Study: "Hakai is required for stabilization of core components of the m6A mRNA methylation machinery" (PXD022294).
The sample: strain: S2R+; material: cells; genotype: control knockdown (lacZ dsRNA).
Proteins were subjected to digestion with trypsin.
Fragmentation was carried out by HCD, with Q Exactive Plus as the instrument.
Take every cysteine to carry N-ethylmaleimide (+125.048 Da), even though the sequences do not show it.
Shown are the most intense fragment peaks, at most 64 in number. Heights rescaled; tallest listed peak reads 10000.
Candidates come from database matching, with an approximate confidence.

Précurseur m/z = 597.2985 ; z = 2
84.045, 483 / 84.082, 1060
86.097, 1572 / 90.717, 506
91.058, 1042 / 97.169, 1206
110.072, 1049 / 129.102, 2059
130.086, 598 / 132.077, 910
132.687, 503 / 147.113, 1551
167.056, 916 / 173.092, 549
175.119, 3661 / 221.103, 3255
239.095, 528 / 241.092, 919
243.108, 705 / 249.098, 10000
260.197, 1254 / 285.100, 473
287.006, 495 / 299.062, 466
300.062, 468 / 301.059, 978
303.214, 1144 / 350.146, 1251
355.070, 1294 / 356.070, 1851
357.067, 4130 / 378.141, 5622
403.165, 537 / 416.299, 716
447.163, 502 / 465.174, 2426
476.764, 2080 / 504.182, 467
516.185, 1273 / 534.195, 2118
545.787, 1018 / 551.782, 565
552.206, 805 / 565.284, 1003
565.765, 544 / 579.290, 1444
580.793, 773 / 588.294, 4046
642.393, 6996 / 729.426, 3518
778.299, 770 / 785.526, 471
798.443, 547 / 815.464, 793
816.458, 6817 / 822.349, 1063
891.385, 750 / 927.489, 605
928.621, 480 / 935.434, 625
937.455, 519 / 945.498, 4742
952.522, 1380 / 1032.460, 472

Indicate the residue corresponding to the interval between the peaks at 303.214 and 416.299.
For a gap of 113.085, the match is leucine or isoleucine (L/I), with residue mass 113.084.

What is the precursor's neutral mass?
A neutral mass of 1192.582 Da follows from (m/z − 1.00728) × 2.

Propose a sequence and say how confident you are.
1. (pyro)-QHESSPEIKR: 99%

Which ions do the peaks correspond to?
249.098 is b2; 642.393 is y5; 816.458 is y7; 378.141 is b3; 945.498 is y8; 588.294 is precursor-H2O++; 175.119 is y1; 729.426 is y6; 221.103 is a2; 465.174 is b4; 534.195 is b5-H2O; 86.097 is L/I immonium; 350.146 is a3; 303.214 is y2; 84.082 is K-NH3 immonium; 110.072 is H immonium; 552.206 is b5; 778.299 is b7; 891.385 is b8; 416.299 is y3; 927.489 is y8-H2O; 798.443 is y7-H2O; 447.163 is b4-H2O; 84.045 is a1
Further peaks fit a co-eluting peptide: NQHENQAILK, 2+, precursor 597.82. Ions: 147.113 is y1; 243.108 is b2; 260.197 is y2; 815.464 is y7; 822.349 is b7; 935.434 is b8; 952.522 is y8